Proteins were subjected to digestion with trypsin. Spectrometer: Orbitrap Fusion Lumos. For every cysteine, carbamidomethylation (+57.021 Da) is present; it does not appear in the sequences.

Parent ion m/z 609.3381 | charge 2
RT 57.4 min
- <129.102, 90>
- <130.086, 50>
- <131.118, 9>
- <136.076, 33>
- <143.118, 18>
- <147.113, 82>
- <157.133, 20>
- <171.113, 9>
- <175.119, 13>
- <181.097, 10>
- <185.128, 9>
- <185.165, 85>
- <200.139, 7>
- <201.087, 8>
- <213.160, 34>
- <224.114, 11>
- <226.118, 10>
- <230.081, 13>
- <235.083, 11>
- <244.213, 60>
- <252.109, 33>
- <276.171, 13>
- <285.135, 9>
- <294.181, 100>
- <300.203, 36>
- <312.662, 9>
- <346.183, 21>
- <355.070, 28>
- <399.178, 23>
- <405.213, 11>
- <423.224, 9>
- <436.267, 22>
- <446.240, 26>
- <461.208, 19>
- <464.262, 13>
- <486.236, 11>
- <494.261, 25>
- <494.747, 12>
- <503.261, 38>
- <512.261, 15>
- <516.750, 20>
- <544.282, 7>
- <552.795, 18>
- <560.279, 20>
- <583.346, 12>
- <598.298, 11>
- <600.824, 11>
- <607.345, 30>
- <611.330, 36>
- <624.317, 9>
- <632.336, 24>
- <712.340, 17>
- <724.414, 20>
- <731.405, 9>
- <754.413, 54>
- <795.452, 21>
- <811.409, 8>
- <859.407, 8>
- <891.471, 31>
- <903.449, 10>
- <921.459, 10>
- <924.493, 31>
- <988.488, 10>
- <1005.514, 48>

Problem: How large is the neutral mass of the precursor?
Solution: Mass (neutral) 1216.662 Da, computed as (m/z − 1.00728) × 2.

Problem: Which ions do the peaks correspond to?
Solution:
  129.102 y1-H2O
  130.086 y1-NH3
  147.113 y1
  157.133 int(IA-CO)
  185.128 int(IA)
  185.165 a2
  201.087 int(AE)
  213.160 b2
  224.114 int(NH-CO)
  252.109 int(NH)
  276.171 y2-H2O
  285.135 int(HF)
  294.181 y2
  399.178 int(NHF)
  405.213 y3-H2O
  423.224 y3
  436.267 a4
  446.240 y7++
  464.262 b4
  494.261 y4
  494.747 y8-NH3++
  503.261 y8++
  512.261 int(NHFI)
  544.282 y9-NH3++
  552.795 y9++
  600.824 prec-NH3++
  607.345 y5
  611.330 b5
  724.414 b6
  754.413 y6
  795.452 b7
  891.471 y7
  924.493 b8
  988.488 y8-NH3
  1005.514 y8

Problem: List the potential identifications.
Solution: LVNHFIAEFK (confidence 99%)

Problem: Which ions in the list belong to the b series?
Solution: b2, b4, b5, b6, b7 and b8.